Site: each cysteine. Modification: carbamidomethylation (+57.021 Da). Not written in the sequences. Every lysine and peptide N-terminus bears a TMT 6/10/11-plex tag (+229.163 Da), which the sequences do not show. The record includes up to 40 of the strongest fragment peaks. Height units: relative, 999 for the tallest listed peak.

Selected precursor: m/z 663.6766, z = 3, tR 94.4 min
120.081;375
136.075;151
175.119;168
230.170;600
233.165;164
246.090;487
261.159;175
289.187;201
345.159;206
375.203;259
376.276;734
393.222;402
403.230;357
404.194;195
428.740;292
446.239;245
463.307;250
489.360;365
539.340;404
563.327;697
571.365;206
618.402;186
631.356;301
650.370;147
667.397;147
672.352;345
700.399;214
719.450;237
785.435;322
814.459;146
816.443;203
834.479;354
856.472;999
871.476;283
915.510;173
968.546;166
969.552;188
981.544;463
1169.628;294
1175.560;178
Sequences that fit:
1) LEVEGGGCSGFQYK [99%]
Precursor mass error: +0.0 ppm
Matched intensity: 27%
Backbone bonds with an ion: 7 of 13
Source protein: FeS cluster biogenesis domain-containing protein (C11orf97, A0ABI7YHM3)
Taxon: Felis catus
Measured neutral mass: 1988.008 Da
Residues the ladder does not order: L1-V3, E4-G6, C8-G10
Fragment ions:
376.276 → y1
230.170 → whole tag
539.340 → y2
120.081 → immonium F
871.476 → b7
571.365 → b3
1175.560 → b10
136.075 → immonium Y
650.370 → y3-NH3
667.397 → y3
814.459 → b6

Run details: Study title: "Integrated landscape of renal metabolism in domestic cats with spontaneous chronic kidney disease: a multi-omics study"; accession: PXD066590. Sample: Felis catus. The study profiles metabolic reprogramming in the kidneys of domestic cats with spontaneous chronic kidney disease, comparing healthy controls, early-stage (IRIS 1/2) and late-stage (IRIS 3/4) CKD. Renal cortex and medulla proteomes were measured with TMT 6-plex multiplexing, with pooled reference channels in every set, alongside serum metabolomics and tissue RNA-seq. Sample details: material: kidney medulla. Proteins were digested with trypsin. MS instrument: Orbitrap Fusion Lumos.